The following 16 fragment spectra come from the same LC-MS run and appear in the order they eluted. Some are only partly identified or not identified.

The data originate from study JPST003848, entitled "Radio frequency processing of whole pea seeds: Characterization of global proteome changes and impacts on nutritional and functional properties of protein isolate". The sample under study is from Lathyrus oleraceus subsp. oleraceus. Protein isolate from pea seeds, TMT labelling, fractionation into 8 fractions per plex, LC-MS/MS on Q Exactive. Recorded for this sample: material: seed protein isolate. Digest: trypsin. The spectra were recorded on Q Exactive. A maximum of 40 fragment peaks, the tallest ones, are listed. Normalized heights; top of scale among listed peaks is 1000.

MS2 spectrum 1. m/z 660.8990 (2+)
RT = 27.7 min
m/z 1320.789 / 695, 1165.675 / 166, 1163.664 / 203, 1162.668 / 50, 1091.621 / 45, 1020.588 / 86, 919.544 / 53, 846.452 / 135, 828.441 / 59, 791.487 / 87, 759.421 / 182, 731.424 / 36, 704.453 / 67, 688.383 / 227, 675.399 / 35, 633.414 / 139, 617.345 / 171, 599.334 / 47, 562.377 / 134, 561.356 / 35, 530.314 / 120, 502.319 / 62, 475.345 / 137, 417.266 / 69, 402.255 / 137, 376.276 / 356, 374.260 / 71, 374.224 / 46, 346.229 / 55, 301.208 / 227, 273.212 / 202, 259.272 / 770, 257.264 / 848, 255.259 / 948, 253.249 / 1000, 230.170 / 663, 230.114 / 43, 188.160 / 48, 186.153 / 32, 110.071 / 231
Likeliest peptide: [TMT6plex]-ATQSAASVK[TMT6plex] [99%]
Precursor error: +1.5 ppm
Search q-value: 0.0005
Protein's organism: Pisum sativum
Annotation: {"230.114": "int(SAA)", "230.170": "cleaved tag", "273.212": "a_1", "301.208": "b_1", "374.260": "a_2", "376.276": "y_1", "402.255": "b_2", "475.345": "y_2", "502.319": "a_3", "530.314": "b_3", "562.377": "y_3", "599.334": "b_4-H2O", "617.345": "b_4", "633.414": "y_4", "688.383": "b_5", "704.453": "y_5", "731.424": "a_6", "759.421": "b_6", "791.487": "y_6", "828.441": "b_7-H2O", "846.452": "b_7", "919.544": "y_7", "1020.588": "y_8", "1320.789": "prec"}

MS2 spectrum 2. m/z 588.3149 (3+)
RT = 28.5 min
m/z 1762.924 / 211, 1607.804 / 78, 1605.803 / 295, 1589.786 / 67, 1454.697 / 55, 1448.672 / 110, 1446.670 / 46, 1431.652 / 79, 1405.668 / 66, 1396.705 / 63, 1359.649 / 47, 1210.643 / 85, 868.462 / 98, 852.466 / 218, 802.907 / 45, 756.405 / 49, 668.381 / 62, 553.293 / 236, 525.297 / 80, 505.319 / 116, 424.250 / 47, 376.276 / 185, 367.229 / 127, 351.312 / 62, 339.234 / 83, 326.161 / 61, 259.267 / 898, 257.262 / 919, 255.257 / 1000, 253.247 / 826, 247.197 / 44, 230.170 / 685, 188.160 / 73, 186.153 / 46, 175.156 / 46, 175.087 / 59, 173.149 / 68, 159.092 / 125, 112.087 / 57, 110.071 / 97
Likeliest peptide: [TMT6plex]-HGEW[Oxidation]RPSYEK[TMT6plex] [55%]; else [TMT6plex]-HGEWRP[Oxidation]SYEK[TMT6plex] [20%]
Annotation for the leading candidate: {"110.071": "immonium H", "112.087": "immonium R-NH3", "159.092": "immonium W", "230.170": "cleaved tag", "339.234": "a_1", "367.229": "b_1", "376.276": "y_1", "424.250": "b_2", "505.319": "y_2", "525.297": "a_3", "553.293": "b_3", "668.381": "y_3", "852.466": "y_5", "1210.643": "y_7", "1396.705": "y_9", "1762.924": "prec"}

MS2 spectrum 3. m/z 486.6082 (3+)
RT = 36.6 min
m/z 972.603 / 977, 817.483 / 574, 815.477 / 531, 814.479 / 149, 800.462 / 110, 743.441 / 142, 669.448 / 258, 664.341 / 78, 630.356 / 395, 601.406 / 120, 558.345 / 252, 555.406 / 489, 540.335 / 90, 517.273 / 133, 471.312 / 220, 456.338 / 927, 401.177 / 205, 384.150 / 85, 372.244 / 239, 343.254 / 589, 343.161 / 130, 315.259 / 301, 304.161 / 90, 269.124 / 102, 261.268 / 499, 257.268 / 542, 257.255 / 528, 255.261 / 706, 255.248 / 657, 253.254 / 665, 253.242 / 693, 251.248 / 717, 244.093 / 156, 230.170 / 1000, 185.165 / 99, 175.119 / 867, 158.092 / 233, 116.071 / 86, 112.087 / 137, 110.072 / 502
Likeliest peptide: [TMT6plex]-AAVSHVN[Deamidated]QVFR [65%]; else [TMT6plex]-AAVSHVNQ[Deamidated]VFR [30%]
Annotation for the leading candidate: {"110.072": "immonium H", "112.087": "immonium R-NH3", "158.092": "y_1-NH3", "175.119": "y_1", "230.170": "cleaved tag", "372.244": "b_2", "471.312": "b_3", "540.335": "b_4-H2O", "558.345": "b_4", "664.341": "y_5"}

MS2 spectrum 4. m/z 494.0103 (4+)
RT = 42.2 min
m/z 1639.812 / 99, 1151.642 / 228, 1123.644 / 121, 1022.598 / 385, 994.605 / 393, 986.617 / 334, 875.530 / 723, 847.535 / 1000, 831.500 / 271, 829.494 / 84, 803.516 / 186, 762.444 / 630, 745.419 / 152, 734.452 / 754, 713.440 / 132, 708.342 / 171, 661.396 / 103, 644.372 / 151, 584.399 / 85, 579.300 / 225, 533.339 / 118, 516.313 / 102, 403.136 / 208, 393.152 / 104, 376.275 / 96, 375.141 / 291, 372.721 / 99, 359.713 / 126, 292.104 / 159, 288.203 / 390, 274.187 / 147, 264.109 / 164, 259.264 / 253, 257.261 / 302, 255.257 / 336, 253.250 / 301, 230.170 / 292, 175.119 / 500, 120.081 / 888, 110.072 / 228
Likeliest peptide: [TMT6plex]-RFQTLFENEN[Ammonia-loss]GHIR [65%]; else [TMT6plex]-RFQTLFEN[Ammonia-loss]ENGHIR [5%]
Annotation for the leading candidate: {"110.072": "immonium H", "120.081": "immonium F", "175.119": "y_1", "230.170": "cleaved tag", "288.203": "y_2", "292.104": "int(N[Ammonia-loss]GH)", "372.721": "b_4-H2O++", "516.313": "b_2-NH3", "533.339": "b_2", "579.300": "y_5", "644.372": "b_3-NH3", "661.396": "b_3", "708.342": "y_6", "734.452": "a_4", "745.419": "b_4-NH3", "762.444": "b_4", "847.535": "a_5", "875.530": "b_5", "994.605": "a_6", "1022.598": "b_6", "1123.644": "a_7", "1151.642": "b_7"}

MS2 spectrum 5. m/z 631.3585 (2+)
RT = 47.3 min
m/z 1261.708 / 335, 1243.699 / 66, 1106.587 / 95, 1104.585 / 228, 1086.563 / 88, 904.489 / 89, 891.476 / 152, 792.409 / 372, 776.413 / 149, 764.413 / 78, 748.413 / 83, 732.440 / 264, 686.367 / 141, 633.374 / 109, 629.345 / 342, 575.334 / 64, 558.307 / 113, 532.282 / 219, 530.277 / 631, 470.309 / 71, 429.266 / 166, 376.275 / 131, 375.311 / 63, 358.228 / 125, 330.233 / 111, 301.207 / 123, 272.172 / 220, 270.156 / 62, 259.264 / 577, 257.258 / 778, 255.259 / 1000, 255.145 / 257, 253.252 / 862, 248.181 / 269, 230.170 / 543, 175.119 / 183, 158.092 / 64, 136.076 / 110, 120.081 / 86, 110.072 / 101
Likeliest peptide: unassigned

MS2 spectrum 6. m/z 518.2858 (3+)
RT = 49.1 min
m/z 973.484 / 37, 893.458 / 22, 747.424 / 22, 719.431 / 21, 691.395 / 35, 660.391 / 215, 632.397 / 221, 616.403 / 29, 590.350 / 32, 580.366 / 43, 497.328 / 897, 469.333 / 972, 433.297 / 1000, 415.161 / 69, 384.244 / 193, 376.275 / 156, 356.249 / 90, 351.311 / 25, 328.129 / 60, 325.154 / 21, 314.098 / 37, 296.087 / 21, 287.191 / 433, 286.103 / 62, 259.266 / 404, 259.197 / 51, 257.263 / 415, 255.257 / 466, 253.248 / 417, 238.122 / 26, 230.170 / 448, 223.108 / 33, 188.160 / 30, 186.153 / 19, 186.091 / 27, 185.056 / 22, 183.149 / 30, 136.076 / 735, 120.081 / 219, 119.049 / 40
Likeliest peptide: [TMT6plex]-GPIYSN[Ammonia-loss]EFGK[TMT6plex] [75%]
Annotation: {"120.081": "immonium F", "136.076": "immonium Y", "185.056": "int(SN[Ammonia-loss])", "230.170": "cleaved tag", "259.197": "a_1", "287.191": "b_1", "296.087": "int(SN[Ammonia-loss]E-H2O)", "314.098": "int(SN[Ammonia-loss]E)", "356.249": "a_2", "376.275": "y_1", "384.244": "b_2", "433.297": "y_2", "469.333": "a_3", "497.328": "b_3", "580.366": "y_3", "632.397": "a_4", "660.391": "b_4", "691.395": "y_4-H2O", "719.431": "a_5", "747.424": "b_5", "893.458": "y_6", "973.484": "b_7"}

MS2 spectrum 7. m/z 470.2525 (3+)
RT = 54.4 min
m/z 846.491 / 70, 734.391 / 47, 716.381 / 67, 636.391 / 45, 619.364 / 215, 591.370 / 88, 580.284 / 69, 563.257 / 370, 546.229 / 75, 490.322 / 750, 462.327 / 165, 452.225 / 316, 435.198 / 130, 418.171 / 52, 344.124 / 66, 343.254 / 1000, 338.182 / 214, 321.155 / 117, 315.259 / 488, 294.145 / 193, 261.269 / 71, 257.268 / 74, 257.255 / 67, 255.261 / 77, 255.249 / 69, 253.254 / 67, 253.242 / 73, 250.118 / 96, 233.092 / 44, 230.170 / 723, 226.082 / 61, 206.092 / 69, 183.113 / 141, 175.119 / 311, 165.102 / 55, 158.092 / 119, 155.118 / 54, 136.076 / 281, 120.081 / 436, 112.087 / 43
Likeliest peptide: [TMT6plex]-IFENLQN[Ammonia-loss]YR [25%]; else [TMT6plex]-IFENLQ[Ammonia-loss]NYR [20%]; else [TMT6plex]-LFENLQ[Ammonia-loss]NYR [20%]; else [TMT6plex]-IFEN[Ammonia-loss]LQNYR [10%]
Annotation for the leading candidate: {"112.087": "immonium R-NH3", "120.081": "immonium F", "136.076": "immonium Y", "158.092": "y_1-NH3", "175.119": "y_1", "226.082": "int(QN[Ammonia-loss])", "230.170": "cleaved tag", "315.259": "a_1", "321.155": "y_2-NH3", "338.182": "y_2", "343.254": "b_1", "418.171": "y_3-NH3", "435.198": "y_3", "462.327": "a_2", "490.322": "b_2", "546.229": "y_4-NH3", "563.257": "y_4", "591.370": "a_3", "619.364": "b_3", "716.381": "b_4-NH3", "846.491": "b_5"}

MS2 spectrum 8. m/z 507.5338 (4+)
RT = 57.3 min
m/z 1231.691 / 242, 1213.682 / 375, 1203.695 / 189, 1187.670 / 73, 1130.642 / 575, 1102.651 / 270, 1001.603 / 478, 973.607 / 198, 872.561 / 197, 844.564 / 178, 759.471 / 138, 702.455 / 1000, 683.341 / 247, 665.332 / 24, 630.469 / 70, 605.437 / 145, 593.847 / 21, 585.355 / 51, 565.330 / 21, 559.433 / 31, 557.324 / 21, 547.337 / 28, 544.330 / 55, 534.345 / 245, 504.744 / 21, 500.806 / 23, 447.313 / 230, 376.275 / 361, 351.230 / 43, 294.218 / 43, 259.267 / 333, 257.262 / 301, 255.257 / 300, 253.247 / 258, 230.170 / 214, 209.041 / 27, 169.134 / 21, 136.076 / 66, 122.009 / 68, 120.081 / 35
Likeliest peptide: [+229.1629]-K[+229.1629]N[+0.9840]GLEETIC[+45.9877]SAK[+229.1629] [90%]
Annotation: {"230.170": "cleaved tag", "294.218": "b_1++", "376.275": "y_1", "447.313": "y_2", "534.345": "y_3", "559.433": "a_1", "665.332": "y_4-H2O", "683.341": "y_4", "702.455": "b_2", "759.471": "b_3", "844.564": "a_4", "872.561": "b_4", "973.607": "a_5", "1001.603": "b_5", "1102.651": "a_6", "1130.642": "b_6", "1203.695": "a_7", "1213.682": "b_7-H2O", "1231.691": "b_7"}

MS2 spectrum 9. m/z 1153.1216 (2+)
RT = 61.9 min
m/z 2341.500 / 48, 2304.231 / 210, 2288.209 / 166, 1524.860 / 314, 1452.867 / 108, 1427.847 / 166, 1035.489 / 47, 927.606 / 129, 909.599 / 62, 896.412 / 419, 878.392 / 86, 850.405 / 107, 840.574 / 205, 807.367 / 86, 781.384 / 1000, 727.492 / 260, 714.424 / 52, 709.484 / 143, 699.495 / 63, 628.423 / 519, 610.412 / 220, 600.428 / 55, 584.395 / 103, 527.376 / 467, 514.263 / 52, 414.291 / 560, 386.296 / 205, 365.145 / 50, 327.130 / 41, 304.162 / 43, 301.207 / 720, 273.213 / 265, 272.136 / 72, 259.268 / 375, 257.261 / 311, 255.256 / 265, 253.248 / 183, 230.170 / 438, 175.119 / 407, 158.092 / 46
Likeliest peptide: [TMT6plex]-AILTVLSPNDRN[Deamidated]SYNLER [90%]
Precursor error: +0.4 ppm
Annotation: {"158.092": "y_1-NH3", "175.119": "y_1", "230.170": "cleaved tag", "272.136": "int(DR)", "273.213": "a_1", "301.207": "b_1", "304.162": "y_2", "327.130": "int(PND)", "365.145": "int(SYN)", "386.296": "a_2", "414.291": "b_2", "514.263": "y_4-NH3", "527.376": "b_3", "600.428": "a_4", "610.412": "b_4-H2O", "628.423": "b_4", "699.495": "a_5", "709.484": "b_5-H2O", "727.492": "b_5", "781.384": "y_6", "840.574": "b_6", "896.412": "y_7", "909.599": "b_7-H2O", "927.606": "b_7", "1035.489": "y_8-NH3", "1524.860": "b_12"}

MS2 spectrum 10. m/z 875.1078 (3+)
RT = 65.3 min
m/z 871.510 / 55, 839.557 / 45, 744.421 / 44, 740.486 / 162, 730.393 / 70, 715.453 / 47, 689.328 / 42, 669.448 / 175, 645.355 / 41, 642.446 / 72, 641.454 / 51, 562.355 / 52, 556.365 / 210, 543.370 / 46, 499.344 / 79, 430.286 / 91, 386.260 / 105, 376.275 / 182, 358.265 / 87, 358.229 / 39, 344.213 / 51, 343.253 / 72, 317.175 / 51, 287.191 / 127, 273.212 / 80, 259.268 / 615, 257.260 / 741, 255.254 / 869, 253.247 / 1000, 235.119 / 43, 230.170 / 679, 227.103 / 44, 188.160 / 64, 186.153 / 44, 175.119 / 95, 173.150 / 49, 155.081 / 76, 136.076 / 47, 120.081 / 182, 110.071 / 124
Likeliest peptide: [+229.1629]-GVLGLAVPGC[+45.9877]PETYEEPRSQSR picked at isotope +3 [90%]
Annotation: {"136.076": "immonium Y", "175.119": "y_1", "230.170": "cleaved tag", "287.191": "b_1", "317.175": "y_5++", "358.265": "a_2", "386.260": "b_2", "499.344": "b_3", "556.365": "b_4", "641.454": "a_5", "669.448": "b_5", "730.393": "y_6", "740.486": "b_6", "839.557": "b_7"}

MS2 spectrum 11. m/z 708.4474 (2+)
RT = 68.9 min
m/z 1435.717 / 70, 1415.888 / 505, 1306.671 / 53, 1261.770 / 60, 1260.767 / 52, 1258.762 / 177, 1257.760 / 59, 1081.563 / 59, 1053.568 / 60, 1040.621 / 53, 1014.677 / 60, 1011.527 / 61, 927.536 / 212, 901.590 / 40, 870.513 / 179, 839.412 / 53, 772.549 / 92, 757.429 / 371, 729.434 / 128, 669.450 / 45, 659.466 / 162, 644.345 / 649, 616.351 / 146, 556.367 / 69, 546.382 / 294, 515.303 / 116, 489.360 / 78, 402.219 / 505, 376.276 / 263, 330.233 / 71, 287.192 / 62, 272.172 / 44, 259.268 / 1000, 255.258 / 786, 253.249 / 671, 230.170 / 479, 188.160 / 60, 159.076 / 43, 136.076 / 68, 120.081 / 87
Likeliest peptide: [TMT6plex]-GN[Deamidated]LELLGLK[TMT6plex] [99%]
Precursor error: +0.1 ppm
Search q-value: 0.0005
Annotation: {"230.170": "cleaved tag", "287.192": "b_1", "330.233": "y_4++", "376.276": "y_1", "402.219": "b_2", "489.360": "y_2", "515.303": "b_3", "546.382": "y_3", "616.351": "a_4", "644.345": "b_4", "659.466": "y_4", "729.434": "a_5", "757.429": "b_5", "772.549": "y_5", "870.513": "b_6", "901.590": "y_6", "927.536": "b_7", "1014.677": "y_7", "1040.621": "b_8", "1415.888": "prec"}

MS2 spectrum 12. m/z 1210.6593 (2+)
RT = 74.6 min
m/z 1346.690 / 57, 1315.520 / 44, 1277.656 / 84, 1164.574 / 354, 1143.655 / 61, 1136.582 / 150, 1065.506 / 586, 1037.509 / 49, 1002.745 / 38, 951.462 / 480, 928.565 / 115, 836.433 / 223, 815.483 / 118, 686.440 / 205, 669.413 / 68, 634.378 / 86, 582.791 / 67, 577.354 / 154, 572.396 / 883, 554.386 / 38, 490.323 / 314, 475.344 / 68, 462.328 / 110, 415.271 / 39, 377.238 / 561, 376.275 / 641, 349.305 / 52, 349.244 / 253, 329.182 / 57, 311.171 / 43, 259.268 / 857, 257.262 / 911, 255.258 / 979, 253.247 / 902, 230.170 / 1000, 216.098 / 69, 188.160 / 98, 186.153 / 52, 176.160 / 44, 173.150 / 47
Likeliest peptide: [TMT6plex]-FLSGSDDNVISQIENPVK[TMT6plex] [99%]
Precursor error: +1.7 ppm
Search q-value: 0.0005
Annotation: {"216.098": "int(SQ)", "230.170": "cleaved tag", "311.171": "int(NPV)", "329.182": "int(ISQ)", "349.244": "a_1", "376.275": "y_1", "377.238": "b_1", "462.328": "a_2", "475.344": "y_2", "490.323": "b_2", "554.386": "y_3-H2O", "572.396": "y_3", "577.354": "b_3", "634.378": "b_4", "669.413": "y_4-NH3", "686.440": "y_4", "815.483": "y_5", "836.433": "b_6", "928.565": "y_6", "951.462": "b_7", "1037.509": "a_8", "1065.506": "b_8", "1136.582": "a_9", "1143.655": "y_8", "1164.574": "b_9", "1277.656": "b_10", "1346.690": "b_11-H2O"}

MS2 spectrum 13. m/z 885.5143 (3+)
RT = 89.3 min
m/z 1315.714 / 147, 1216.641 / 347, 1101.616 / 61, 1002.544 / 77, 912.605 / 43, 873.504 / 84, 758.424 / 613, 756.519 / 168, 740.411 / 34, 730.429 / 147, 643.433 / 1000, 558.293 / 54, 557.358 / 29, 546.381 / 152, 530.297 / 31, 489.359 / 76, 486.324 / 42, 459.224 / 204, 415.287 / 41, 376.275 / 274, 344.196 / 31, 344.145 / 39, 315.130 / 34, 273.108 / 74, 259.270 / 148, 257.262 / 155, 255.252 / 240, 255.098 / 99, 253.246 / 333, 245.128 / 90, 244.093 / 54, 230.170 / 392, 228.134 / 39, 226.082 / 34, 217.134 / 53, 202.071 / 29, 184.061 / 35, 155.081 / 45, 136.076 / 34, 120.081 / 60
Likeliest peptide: [TMT6plex]-TAAGK[Succinyl]PFVDVLNEAGVLPGIK[TMT6plex] [90%]
Precursor error: +4.3 ppm
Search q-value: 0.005
Annotation: {"120.081": "immonium F", "155.081": "int(PG)", "217.134": "int(PF-CO)", "226.082": "int(NE-H2O)", "228.134": "int(LN)", "230.170": "cleaved tag", "244.093": "int(NE)", "245.128": "int(PF)", "315.130": "int(NEA)", "344.196": "int(PFV)", "376.275": "y_1", "459.224": "int(PFVD)", "489.359": "y_2", "546.381": "y_3", "558.293": "int(PFVDV)", "643.433": "y_4", "730.429": "a_5", "740.411": "b_5-H2O", "756.519": "y_5", "758.424": "b_5", "912.605": "y_7", "1002.544": "b_7", "1101.616": "b_8", "1216.641": "b_9", "1315.714": "b_10"}

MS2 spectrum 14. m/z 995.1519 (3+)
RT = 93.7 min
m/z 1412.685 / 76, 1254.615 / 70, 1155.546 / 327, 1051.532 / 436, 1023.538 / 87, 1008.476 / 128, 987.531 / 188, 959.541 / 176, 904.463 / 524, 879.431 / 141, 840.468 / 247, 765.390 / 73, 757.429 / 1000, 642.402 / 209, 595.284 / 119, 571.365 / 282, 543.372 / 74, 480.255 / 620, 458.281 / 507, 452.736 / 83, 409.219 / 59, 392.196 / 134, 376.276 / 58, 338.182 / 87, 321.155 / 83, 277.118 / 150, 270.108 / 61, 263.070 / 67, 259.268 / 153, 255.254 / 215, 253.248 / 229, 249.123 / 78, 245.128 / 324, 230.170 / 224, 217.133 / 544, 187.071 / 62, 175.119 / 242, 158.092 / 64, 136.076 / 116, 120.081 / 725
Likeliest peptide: [TMT6plex]-K[Succinyl]IADM[Oxidation]FPFFEGTVFENGIDAAYR [90%]
Precursor error: +0.9 ppm
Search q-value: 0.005
Annotation: {"120.081": "immonium F", "136.076": "immonium Y", "158.092": "y_1-NH3", "175.119": "y_1", "187.071": "int(AD)", "217.133": "int(FP-CO)", "230.170": "cleaved tag", "245.128": "int(FP)", "249.123": "int(FE-CO)", "263.070": "int(DM[Oxidation])", "277.118": "int(FE)", "321.155": "y_2-NH3", "338.182": "y_2", "392.196": "y_3-NH3", "409.219": "y_3", "452.736": "b_5++", "458.281": "b_1", "480.255": "y_4", "543.372": "a_2", "571.365": "b_2", "595.284": "y_5", "642.402": "b_3", "757.429": "b_4", "765.390": "y_7", "840.468": "b_5-CH4SO", "879.431": "y_8", "904.463": "b_5", "987.531": "b_6-CH4SO", "1008.476": "y_9", "1023.538": "a_6", "1051.532": "b_6", "1155.546": "y_10", "1254.615": "y_11", "1412.685": "y_13"}

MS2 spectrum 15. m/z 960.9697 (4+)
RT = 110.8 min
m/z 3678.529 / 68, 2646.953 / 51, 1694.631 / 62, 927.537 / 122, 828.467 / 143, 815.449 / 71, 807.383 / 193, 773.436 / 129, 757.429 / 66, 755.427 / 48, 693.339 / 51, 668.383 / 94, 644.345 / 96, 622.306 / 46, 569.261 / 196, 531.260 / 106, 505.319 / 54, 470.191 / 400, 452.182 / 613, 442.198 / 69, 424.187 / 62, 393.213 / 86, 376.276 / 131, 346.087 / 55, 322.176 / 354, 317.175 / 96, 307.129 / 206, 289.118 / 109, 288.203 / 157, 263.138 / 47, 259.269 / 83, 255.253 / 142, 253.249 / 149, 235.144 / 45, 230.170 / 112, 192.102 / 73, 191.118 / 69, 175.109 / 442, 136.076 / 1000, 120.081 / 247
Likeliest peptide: [TMT6plex]-DYNANWM[Oxidation]SAVEILDDDIYLGAENSFNLFTVR [30%]; else [TMT6plex]-DYNANW[Oxidation]MSAVEILDDDIYLGAENSFNLFTVR [5%]
Annotation for the leading candidate: {"120.081": "immonium F", "136.076": "immonium Y", "230.170": "cleaved tag", "346.087": "int(DDD)", "622.306": "b_3", "693.339": "b_4", "807.383": "b_5"}

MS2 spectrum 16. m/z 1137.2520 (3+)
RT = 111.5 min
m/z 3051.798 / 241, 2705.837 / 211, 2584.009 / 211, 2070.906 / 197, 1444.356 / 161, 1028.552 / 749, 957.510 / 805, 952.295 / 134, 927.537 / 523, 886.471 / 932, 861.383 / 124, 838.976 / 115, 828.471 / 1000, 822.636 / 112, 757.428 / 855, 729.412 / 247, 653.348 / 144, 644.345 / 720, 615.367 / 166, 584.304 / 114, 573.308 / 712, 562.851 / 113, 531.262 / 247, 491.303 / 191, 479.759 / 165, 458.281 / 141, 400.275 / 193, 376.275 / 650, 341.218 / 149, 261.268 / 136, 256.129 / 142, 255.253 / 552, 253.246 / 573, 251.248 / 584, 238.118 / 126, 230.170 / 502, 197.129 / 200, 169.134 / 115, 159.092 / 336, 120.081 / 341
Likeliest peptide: [TMT6plex]-IDDAIEAAIQWLDSNQLAEADEFEDK[TMT6plex] picked at isotope +2 [75%]; else [TMT6plex]-IDDAIEAAIQWLDSN[Deamidated]QLAEADEFEDK[TMT6plex] picked at isotope +1 [10%]
Annotation for the leading candidate: {"120.081": "immonium F", "159.092": "immonium W", "230.170": "cleaved tag", "376.275": "y_1", "458.281": "b_2", "491.303": "y_2", "573.308": "b_3", "644.345": "b_4", "757.428": "b_5", "886.471": "b_6", "957.510": "b_7", "1028.552": "b_8"}